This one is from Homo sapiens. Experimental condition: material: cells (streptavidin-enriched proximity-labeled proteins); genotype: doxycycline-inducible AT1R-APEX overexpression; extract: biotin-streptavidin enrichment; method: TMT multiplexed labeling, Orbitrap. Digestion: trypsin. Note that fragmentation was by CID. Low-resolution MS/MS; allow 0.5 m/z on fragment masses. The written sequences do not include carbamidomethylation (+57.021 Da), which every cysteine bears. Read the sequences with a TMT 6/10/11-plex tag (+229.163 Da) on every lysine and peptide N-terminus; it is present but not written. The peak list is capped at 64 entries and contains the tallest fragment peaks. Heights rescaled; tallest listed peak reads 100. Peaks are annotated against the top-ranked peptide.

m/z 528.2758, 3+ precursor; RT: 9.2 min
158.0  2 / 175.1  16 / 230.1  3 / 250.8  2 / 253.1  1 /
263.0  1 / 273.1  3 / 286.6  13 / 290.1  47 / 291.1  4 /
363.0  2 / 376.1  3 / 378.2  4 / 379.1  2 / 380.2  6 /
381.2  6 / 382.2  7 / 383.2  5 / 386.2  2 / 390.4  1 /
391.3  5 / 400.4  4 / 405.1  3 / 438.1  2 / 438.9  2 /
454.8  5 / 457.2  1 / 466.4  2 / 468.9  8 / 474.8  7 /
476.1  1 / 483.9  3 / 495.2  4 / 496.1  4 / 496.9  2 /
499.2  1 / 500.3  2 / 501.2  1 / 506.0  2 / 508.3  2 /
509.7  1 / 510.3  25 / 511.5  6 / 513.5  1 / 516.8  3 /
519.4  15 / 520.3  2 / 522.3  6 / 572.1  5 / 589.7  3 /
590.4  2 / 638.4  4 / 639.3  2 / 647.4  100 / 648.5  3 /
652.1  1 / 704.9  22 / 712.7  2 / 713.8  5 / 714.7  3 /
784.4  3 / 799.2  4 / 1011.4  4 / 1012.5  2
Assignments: 175.1 y1+, 290.1 y2+, 405.1 y3+, 784.4 y6+, 1011.4 y8+, 286.6 b3++, 400.4 b5++, 468.9 b6++, 704.9 b10++, 273.1 y2-NH3+, 647.4 b9++ or y5+, 1012.5 y8+ isotope
Candidates:
1) RADVQHLEDDR | almost certain
Mods: only the fixed ones
Calculated monoisotopic mass: 1581.8062 Da
Precursor mass error: -0.4 ppm
Explained intensity: 54%
Cleavages seen: 6 of 10
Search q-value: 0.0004
Residues the ladder does not order: R1-D3, V4-Q5, L7-E8